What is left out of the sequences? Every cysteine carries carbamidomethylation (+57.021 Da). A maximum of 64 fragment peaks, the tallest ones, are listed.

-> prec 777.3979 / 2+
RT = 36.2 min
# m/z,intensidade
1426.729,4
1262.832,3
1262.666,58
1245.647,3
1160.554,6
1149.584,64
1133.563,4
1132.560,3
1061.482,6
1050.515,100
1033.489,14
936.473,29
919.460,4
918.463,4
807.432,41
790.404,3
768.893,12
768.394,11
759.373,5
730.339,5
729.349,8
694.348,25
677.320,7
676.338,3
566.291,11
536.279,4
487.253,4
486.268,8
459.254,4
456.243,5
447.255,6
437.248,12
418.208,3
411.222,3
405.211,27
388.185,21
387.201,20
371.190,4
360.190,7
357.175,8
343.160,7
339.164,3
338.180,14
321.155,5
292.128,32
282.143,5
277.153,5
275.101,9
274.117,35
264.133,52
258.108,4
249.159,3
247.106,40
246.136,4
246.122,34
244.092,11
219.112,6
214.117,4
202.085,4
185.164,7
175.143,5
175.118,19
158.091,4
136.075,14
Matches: {"QYLVNEIQEVYR": "very strong, 99%"}
Chemical formula: C70H108N18O22
Intensity explained: 83%
Backbone bonds with an ion: 10 of 11
Protein's organism: Flavobacterium johnsoniae
Residues the ladder does not order: Q1-Y2
Peak labels:
| m/z | ion |
|---|---|
| 175.12 | y1 |
| 338.18 | y2 |
| 437.25 | y3 |
| 566.29 | y4 |
| 694.35 | y5 |
| 807.43 | y6 |
| 936.47 | y7 |
| 1050.52 | y8 |
| 1149.58 | y9 |
| 1262.67 | y10 |
| 292.13 | b2 |
| 405.21 | b3 |
| 158.09 | y1-NH3 |
| 321.16 | y2-NH3 |
| 676.34 | y5-H2O |
| 677.32 | y5-NH3 |
| 790.40 | y6-NH3 |
| 918.46 | y7-H2O |
| 1033.49 | y8-NH3 |
| 1132.56 | y9-NH3 |
| 1245.65 | y10-NH3 |
| 274.12 | b2-H2O |
| 275.10 | b2-NH3 |
| 387.20 | b3-H2O |
| 388.19 | b3-NH3 |
| 486.27 | b4-H2O |
| 487.25 | b4-NH3 |
| 729.35 | b6-H2O |
| 730.34 | b6-NH3 |
| 264.13 | a2 |
| 768.39 | prec-H2O++ |
| 214.12 | VN internal |
| 244.09 | NE internal |
| 249.16 | YL-CO internal |
| 258.11 | QE internal |
| 277.15 | YL internal |
| 339.16 | NEI-H2O internal |
| 343.16 | VNE internal |
| 357.18 | NEI internal |
| 371.19 | EIQ internal |
| 456.24 | LVNE internal |
| 136.08 | Y immonium |
| 768.89 | prec-H2O++ M+1 |
| 919.46 | y7-H2O M+1 |
| 1133.56 | y9-NH3 M+1 |

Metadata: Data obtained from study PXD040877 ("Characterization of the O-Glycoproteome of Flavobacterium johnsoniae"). The sample was sourced from Flavobacterium johnsoniae UW101. Sample details: strain: UW101; material: soluble fraction; extract: SDS-PAGE gel bands, trypsin digest. The enzyme used for digestion was trypsin. Data were collected on Orbitrap Fusion Lumos.